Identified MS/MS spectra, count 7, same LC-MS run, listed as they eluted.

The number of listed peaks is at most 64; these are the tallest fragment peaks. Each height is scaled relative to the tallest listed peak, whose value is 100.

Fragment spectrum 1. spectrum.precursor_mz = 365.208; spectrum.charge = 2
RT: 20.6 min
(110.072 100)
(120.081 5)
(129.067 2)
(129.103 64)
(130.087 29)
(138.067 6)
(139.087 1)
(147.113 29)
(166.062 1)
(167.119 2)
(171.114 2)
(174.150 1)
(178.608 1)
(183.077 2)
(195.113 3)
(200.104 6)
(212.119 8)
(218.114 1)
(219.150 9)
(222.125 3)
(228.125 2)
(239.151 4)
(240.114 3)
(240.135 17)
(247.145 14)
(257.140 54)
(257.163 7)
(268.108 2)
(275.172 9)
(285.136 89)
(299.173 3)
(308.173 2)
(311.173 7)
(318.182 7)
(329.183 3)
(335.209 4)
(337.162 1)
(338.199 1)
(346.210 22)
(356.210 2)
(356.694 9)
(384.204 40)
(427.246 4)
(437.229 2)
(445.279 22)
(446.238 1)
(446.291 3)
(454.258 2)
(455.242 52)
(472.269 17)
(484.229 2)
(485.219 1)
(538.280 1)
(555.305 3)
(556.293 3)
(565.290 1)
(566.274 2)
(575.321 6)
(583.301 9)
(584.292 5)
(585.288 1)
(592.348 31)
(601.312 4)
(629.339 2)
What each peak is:
  147.113 y1 +K
  275.172 y2 +Q
  346.210 y3 +A
  445.279 y4 +V
  592.348 y5 +F
  285.136 b2 +HF
  384.204 b3 +V
  455.242 b4 +A
  228.125 b4(2+)
  583.301 b5 +Q
  129.103 y1-18
  130.087 y1-17
  257.163 y2-18
  329.183 y3-17
  575.321 y5-17
  437.229 b4-18
  565.290 b5-18
  566.274 b5-17
  257.140 a2
  356.210 a3
  427.246 a4
  555.305 a5
  356.694 p-17(2+)
  171.114 internal VA
  200.104 internal AQ
  219.150 internal FV-28
  247.145 internal FV
  299.173 internal VAQ
  318.182 internal FVA
  110.072 immonium H
  120.081 immonium F
Likeliest peptide: HFVAQK - near certain
Mods: none | Calculated monoisotopic mass: 728.3970 Da | Cleavages seen: 5 of 5

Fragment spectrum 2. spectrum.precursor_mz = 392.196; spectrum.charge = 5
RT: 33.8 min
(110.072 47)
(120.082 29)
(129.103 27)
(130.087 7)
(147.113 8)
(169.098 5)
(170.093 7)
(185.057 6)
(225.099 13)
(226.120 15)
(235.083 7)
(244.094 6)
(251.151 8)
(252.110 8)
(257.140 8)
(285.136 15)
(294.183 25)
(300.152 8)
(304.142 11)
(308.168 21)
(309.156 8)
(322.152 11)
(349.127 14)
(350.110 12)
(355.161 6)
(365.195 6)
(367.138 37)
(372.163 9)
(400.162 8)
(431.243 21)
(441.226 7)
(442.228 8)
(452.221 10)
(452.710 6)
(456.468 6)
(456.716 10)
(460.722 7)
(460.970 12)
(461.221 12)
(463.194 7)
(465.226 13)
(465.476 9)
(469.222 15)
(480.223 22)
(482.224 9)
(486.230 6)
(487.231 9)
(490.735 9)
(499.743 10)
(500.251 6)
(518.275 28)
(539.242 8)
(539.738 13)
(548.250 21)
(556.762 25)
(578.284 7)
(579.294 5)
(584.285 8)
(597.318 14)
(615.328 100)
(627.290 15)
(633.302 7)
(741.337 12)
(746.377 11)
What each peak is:
  147.113 y1 +K
  294.183 y2 +F
  431.243 y3 +H
  518.275 y4 +S
  615.328 y5 +P
  308.168 y5(2+)
  746.377 y6 +M
  579.294 b5
  129.103 y1-18
  130.087 y1-17
  597.318 y5-18
  486.230 y8-18(2+)
  304.142 internal PSH-18
  322.152 internal PSH
  365.195 internal NHL
  367.138 internal DNH
  469.222 internal PSHF
  480.223 internal DNHL
  110.072 immonium H
  120.082 immonium F
Likeliest peptide: VDNHLFNKENMPSHFK - very likely
Mods: none | Calculated monoisotopic mass: 1955.9312 Da | Cleavages seen: 7 of 15 | Species: Homo sapiens

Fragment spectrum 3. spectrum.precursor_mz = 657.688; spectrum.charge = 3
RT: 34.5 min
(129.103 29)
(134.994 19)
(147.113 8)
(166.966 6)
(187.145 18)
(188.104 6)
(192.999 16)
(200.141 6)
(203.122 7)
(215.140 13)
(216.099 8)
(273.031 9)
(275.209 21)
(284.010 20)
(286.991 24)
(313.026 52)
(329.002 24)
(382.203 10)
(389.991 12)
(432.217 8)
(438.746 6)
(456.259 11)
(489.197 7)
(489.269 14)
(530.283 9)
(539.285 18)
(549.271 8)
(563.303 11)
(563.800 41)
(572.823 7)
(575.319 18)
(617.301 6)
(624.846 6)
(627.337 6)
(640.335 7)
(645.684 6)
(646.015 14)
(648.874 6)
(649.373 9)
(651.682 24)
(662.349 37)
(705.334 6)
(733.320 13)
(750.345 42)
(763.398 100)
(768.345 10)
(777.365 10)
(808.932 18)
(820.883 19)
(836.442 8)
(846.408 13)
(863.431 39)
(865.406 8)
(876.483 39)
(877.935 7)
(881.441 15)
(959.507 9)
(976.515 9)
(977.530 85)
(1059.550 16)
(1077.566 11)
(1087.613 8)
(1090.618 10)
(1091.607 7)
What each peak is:
  147.113 y1 +K
  275.209 y2 +K
  575.319 y5 +GQD
  662.349 y6 +S
  763.398 y7 +T
  382.203 y7(2+)
  876.483 y8 +I
  438.746 y8(2+)
  977.530 y9 +T
  489.269 y9(2+)
  1090.618 y10 +L
  808.932 y15(2+)
  881.441 b8
  129.103 y1-18
  549.271 b5-18
  750.345 b7-18
  863.431 b8-18
  432.217 b8-18(2+)
  976.515 b9-18
  1077.566 b10-18
  539.285 b10-18(2+)
  651.682 p-18(3+)
  187.145 internal LT-28
  215.140 internal LT
  640.335 internal PDSNLL
Likeliest peptide: EPKPDSNLLTITSGQDKK - near certain
Mods: none | Calculated monoisotopic mass: 1970.0320 Da | Cleavages seen: 9 of 17 | Species: Homo sapiens

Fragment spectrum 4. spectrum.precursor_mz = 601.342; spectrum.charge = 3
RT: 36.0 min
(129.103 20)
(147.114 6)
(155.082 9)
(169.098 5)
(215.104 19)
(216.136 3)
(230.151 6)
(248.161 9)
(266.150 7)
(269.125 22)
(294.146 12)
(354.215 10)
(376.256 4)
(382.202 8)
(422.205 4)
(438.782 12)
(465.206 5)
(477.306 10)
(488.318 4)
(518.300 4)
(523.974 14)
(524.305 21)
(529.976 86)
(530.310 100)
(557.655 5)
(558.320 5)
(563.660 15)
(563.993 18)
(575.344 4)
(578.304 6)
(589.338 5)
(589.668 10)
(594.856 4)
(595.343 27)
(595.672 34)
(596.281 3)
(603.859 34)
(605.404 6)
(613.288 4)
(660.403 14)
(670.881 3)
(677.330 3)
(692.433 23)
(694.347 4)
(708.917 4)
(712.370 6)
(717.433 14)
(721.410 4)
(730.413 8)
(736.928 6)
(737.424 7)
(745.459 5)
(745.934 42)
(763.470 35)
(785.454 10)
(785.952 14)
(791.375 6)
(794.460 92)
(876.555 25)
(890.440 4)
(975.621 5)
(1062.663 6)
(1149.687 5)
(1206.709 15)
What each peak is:
  147.114 y1 +K
  248.161 y2 +T
  376.256 y3 +K
  477.306 y4 +T
  605.404 y5 +K
  692.433 y6 +S
  763.470 y7 +A
  876.555 y8 +L
  438.782 y8(2+)
  975.621 y9 +V
  488.318 y9(2+)
  1062.663 y10 +S
  1149.687 y11 +S
  575.344 y11(2+)
  1206.709 y12 +G
  603.859 y12(2+)
  660.403 y13(2+) +L
  745.934 y15(2+) +GN
  794.460 y16(2+) +P
  529.976 y16(3+)
  563.660 y17(3+) +T
  215.104 b2 +[Acetyl]-AT
  129.103 y1-18
  230.151 y2-18
  745.459 y7-18
  594.856 y12-18(2+)
  736.928 y15-18(2+)
  737.424 y15-17(2+)
  785.454 y16-18(2+)
  785.952 y16-17(2+)
  294.146 b3-18
  595.343 p-18(3+)
  595.672 p-17(3+)
  155.082 internal PG
  216.136 internal SK
  269.125 internal PGN
  530.310 y16(3+) 13C
  563.993 y17(3+) 13C
Likeliest peptide: [Acetyl]-ATPGNLGSSVLASKTKTK - near certain
Mods: acetylation on the N-terminus | Calculated monoisotopic mass: 1800.9945 Da | Cleavages seen: 16 of 17 | Species: Homo sapiens

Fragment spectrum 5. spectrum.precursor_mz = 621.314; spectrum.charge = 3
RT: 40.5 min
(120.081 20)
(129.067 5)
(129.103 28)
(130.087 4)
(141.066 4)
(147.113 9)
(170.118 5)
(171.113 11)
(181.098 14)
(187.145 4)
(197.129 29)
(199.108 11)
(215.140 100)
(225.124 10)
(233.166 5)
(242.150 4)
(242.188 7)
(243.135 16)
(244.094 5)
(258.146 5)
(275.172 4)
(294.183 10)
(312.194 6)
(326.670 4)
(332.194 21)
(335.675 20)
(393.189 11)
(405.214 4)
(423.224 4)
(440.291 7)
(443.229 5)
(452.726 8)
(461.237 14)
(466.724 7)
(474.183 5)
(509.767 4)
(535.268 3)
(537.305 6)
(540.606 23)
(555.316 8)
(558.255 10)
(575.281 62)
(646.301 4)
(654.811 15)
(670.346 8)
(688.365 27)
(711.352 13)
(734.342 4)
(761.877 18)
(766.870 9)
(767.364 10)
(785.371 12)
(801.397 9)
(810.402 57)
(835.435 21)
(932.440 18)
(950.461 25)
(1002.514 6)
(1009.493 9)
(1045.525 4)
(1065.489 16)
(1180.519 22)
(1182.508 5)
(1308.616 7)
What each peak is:
  147.113 y1 +K
  275.172 y2 +Q
  332.194 y3 +G
  461.237 y4 +E
  575.281 y5 +N
  688.365 y6 +I
  835.435 y7 +F
  950.461 y8 +D
  1065.489 y9 +N[Deamidated]
  1180.519 y10 +D
  1308.616 y11 +K
  654.811 y11(2+)
  711.352 y12(2+) +L
  761.877 y13(2+) +T
  810.402 y14(2+) +P
  540.606 y14(3+)
  243.135 b2 +EL
  129.103 y1-18
  130.087 y1-17
  258.146 y2-17
  443.229 y4-18
  558.255 y5-17
  466.724 y8-18(2+)
  646.301 y11-17(2+)
  801.397 y14-18(2+)
  225.124 b2-18
  423.224 b4-18
  1009.493 b9-18
  785.371 b14-18(2+)
  215.140 a2
  312.194 a3
  171.113 internal PT-28
  181.098 internal PT-18
  199.108 internal PT
  242.188 internal LK
  244.094 internal NE
  440.291 internal PTLK
  474.183 internal KDN[Deamidated]D
  555.316 internal PTLKD
  670.346 internal PTLKDN[Deamidated]
  120.081 immonium F
Likeliest peptide: ELPTLKDN[Deamidated]DFINEGQK - near certain
Mods: deamidation on N8 | Calculated monoisotopic mass: 1860.9105 Da | Cleavages seen: 14 of 15 | Species: Homo sapiens

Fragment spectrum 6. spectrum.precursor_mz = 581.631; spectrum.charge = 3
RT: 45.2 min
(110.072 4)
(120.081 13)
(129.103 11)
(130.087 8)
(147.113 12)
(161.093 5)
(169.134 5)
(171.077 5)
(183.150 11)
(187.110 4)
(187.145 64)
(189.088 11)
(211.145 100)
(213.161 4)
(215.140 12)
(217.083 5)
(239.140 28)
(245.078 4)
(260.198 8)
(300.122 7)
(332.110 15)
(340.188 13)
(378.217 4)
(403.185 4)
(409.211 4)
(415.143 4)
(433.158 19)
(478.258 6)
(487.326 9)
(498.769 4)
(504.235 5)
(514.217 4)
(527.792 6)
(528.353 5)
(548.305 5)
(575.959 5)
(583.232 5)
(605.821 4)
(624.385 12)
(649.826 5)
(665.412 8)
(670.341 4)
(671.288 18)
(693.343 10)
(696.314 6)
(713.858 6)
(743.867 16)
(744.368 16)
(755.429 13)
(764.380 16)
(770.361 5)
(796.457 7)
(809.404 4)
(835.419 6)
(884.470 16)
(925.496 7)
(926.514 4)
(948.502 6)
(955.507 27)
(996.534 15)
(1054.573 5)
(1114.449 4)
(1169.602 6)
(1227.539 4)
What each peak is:
  147.113 y1 +K
  260.198 y2 +L
  187.145 y3(2+) +I
  487.326 y4 +N
  624.385 y5 +H
  755.429 y6 +M
  378.217 y6(2+)
  884.470 y7 +E
  955.507 y8 +A
  478.258 y8(2+)
  1054.573 y9 +V
  527.792 y9(2+)
  1169.602 y10 +D
  649.826 y11(2+) +E
  693.343 y12(2+) +S
  743.867 y13(2+) +T
  129.103 y1-18
  130.087 y1-17
  239.140 b2-18
  340.188 b3-18
  671.288 b6-18
  770.361 b7-18
  575.959 p-17(3+)
  161.093 internal TS-28
  171.077 internal TS-18
  189.088 internal TS
  215.140 internal IT
  217.083 internal SE
  245.078 internal ED
  332.110 internal SED
  433.158 internal TSED
  110.072 immonium H
  744.368 y13(2+) 13C
Likeliest peptide: [Acetyl]-TITSEDVAEMHNILK - near certain
Mods: acetylation on the N-terminus | Calculated monoisotopic mass: 1741.8557 Da | Cleavages seen: 13 of 14 | Species: Homo sapiens

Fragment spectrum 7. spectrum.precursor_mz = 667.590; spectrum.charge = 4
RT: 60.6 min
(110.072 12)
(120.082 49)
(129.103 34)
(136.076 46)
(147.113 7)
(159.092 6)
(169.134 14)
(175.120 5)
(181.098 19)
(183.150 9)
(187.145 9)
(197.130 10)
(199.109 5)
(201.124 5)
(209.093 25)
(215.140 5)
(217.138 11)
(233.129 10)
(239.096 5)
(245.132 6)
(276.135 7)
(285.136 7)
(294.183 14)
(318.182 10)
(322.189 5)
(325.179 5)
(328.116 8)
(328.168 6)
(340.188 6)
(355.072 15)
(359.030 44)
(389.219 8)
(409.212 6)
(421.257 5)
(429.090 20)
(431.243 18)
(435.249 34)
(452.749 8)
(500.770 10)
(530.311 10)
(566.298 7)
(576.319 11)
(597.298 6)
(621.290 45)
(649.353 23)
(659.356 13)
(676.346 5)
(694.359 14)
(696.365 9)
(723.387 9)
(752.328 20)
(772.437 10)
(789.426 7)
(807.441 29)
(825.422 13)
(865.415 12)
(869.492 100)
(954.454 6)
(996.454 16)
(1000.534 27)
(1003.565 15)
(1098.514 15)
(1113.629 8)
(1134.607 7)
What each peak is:
  147.113 y1 +K
  294.183 y2 +F
  431.243 y3 +H
  530.311 y4 +V
  659.356 y5 +E
  772.437 y6 +I
  869.492 y7 +P
  435.249 y7(2+)
  1000.534 y8 +M
  500.770 y8(2+)
  129.103 y1-18
  209.093 b2-18
  825.422 b7-18
  954.454 b8-18
  1098.514 b10-18
  199.109 a2
  217.138 internal IM-28
  245.132 internal IM
  276.135 internal AGF
  285.136 internal HF
  318.182 internal GFI
  340.188 internal PIE
  389.219 internal PYK
  576.319 internal PIEVH
  723.387 internal PIEVHF
  110.072 immonium H
  120.082 immonium F
  136.076 immonium Y
Likeliest peptide: EPPYKVEESGYAGFIMPIEVHFK - very likely
Mods: none | Calculated monoisotopic mass: 2666.3091 Da | Cleavages seen: 8 of 22 | Species: Homo sapiens
Further peaks fit a co-eluting peptide: ELSHVQIPVMLMPDDFK (3+, m/z 667.01): y3 409.212, b5 566.298, y5 621.290, b6 694.359, y6 752.328, b7 807.441, y7 865.415, y8 996.454, b9 1003.565, b10 1134.607

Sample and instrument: Taxonomy: Homo sapiens. Protein cleavage by trypsin. Fragment ions were generated by HCD.